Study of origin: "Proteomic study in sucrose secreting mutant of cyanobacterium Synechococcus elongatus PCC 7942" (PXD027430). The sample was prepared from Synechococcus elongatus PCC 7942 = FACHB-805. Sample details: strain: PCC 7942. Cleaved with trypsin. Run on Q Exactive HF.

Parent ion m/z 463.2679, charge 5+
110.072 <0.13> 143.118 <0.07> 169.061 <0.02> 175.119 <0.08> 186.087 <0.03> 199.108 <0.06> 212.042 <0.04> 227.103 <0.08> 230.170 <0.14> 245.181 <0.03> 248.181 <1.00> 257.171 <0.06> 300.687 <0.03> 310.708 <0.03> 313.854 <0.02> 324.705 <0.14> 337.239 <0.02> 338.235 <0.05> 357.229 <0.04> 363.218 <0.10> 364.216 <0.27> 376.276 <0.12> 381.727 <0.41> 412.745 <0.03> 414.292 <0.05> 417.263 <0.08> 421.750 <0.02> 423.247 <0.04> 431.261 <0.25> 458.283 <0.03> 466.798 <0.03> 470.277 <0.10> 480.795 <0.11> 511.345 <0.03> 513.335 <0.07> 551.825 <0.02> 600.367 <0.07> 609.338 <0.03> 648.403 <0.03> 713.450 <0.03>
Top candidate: (+229.16)-LAPHNVVVEGQPELSHK(+229.16)
Posterior probability: 0.99
Molecular formula: C98[13C]8H172N26[15N]2O29
Calculated monoisotopic mass: 2311.3054 Da
Precursor error: -1.0 ppm
Explained intensity: 51%
Cleavages seen: 12 of 16
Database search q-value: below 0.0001
Precursor neutral mass: 2311.303 Da
Residues the ladder does not order: L1-A2, V8-Q11
Assigned peaks: 110.07: imm H; 186.09: internal GQ; 199.11: internal PE-CO; 227.10: internal PE; 230.17: cleaved tag; 257.17: y2²⁺; 300.69: y3²⁺; 313.85: y6³⁺; 324.71: b4²⁺; 357.23: y4²⁺; 376.28: y1; 381.73: b5²⁺; 412.75: y5-H2O²⁺; 414.29: b2; 421.75: y5²⁺; 431.26: b6²⁺; 470.28: y6²⁺; 480.80: b7²⁺; 511.35: b3; 513.34: y2; 600.37: y3; 648.40: b4; 713.45: y4